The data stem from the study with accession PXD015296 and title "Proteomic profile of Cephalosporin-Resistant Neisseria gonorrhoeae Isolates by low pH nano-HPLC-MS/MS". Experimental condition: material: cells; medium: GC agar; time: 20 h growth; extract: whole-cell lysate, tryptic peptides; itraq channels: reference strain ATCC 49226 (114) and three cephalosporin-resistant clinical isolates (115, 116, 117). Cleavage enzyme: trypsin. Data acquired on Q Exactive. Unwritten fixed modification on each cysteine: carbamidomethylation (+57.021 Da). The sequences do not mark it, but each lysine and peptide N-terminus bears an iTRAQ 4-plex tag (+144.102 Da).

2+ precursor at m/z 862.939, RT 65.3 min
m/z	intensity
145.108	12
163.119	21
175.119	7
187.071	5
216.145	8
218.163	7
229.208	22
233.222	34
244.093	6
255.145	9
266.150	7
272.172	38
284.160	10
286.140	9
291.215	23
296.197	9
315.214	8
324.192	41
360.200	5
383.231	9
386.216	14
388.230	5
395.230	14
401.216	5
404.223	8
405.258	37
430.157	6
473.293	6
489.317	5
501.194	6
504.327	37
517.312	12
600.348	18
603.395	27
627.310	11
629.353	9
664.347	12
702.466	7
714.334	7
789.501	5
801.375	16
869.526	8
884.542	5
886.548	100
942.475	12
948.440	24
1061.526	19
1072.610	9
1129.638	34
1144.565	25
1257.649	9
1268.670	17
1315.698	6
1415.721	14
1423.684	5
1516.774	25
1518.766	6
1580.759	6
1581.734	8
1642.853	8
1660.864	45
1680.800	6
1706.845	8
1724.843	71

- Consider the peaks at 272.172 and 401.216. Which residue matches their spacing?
  The residue matching the gap of 129.044 is glutamate (E), residue mass 129.043.

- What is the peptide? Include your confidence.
  TGTLM[Oxidation]LFSSPEEPR
Reliability: 99%
Competing matches: none

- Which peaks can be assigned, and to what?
  145.108 -> intact tag, 175.119 -> y1, 218.163 -> a1, 255.145 -> y2-NH3, 272.172 -> y2, 386.216 -> b3-H2O, 401.216 -> y3, 404.223 -> b3, 489.317 -> a4, 517.312 -> b4, 600.348 -> b5-CH4SO, 627.310 -> y5, 664.347 -> b5, 801.375 -> y7, 948.440 -> y8, 1061.526 -> y9, 1144.565 -> y10-CH4SO, 1257.649 -> y11-CH4SO, 1415.721 -> y13-CH4SO

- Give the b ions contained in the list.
  b3, b4 and b5.

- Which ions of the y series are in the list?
  y1, y2, y3, y5, y7, y8 and y9.